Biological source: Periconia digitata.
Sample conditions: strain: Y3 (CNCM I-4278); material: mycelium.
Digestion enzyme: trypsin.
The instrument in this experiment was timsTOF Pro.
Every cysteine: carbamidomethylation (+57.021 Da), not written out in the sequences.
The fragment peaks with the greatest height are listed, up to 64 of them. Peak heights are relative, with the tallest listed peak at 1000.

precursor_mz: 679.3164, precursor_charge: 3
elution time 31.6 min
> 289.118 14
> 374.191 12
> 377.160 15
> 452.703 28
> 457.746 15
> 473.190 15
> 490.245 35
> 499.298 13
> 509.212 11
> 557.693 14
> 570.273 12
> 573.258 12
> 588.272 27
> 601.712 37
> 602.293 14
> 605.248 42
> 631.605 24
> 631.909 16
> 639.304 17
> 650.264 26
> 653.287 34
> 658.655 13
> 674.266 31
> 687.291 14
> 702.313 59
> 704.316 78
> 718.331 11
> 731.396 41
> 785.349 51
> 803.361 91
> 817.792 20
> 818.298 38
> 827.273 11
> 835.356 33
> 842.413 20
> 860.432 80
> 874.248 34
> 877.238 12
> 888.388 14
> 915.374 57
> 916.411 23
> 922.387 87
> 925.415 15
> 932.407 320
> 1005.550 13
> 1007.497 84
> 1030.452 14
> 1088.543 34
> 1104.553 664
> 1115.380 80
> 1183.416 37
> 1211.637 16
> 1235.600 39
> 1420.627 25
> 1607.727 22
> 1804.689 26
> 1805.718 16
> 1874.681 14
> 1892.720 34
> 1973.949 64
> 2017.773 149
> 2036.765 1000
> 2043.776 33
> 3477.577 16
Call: KTDGWNTEPFELQIDDK, 99%
Monoisotopic mass: 2034.9535 Da; Mass error: -12.8 ppm; Bond coverage: 9 of 16; Protein: Peptidase M20 dimerisation domain-containing protein (PDIGIT_LOCUS6745, A0A9W4XUT8); Residues: 204-220; Neutral mass: 2034.927 Da
Annotation:
> 289.118 14 ?
> 374.191 12 ?
> 377.160 15 y3+
> 452.703 28 ?
> 457.746 15 ?
> 473.190 15 ?
> 490.245 35 y4+
> 499.298 13 ?
> 509.212 11 ?
> 557.693 14 ?
> 570.273 12 b5-H2O+
> 573.258 12 ?
> 588.272 27 b5+
> 601.712 37 ?
> 602.293 14 ?
> 605.248 42 ?
> 631.605 24 ?
> 631.909 16 ?
> 639.304 17 ?
> 650.264 26 ?
> 653.287 34 b11++
> 658.655 13 ?
> 674.266 31 ?
> 687.291 14 ?
> 702.313 59 b6+
> 704.316 78 ?
> 718.331 11 ?
> 731.396 41 y6+
> 785.349 51 b7-H2O+
> 803.361 91 b7+
> 817.792 20 ?
> 818.298 38 ?
> 827.273 11 ?
> 835.356 33 ?
> 842.413 20 y7-H2O+
> 860.432 80 y7+
> 874.248 34 ?
> 877.238 12 ?
> 888.388 14 ?
> 915.374 57 b8-NH3+
> 916.411 23 ?
> 922.387 87 ?
> 925.415 15 ?
> 932.407 320 b8+
> 1005.550 13 ?
> 1007.497 84 y8+
> 1030.452 14 ?
> 1088.543 34 ?
> 1104.553 664 y9+
> 1115.380 80 ?
> 1183.416 37 ?
> 1211.637 16 ?
> 1235.600 39 ?
> 1420.627 25 ?
> 1607.727 22 ?
> 1804.689 26 ?
> 1805.718 16 ?
> 1874.681 14 ?
> 1892.720 34 ?
> 1973.949 64 ?
> 2017.773 149 ?
> 2036.765 1000 ?
> 2043.776 33 ?
> 3477.577 16 ?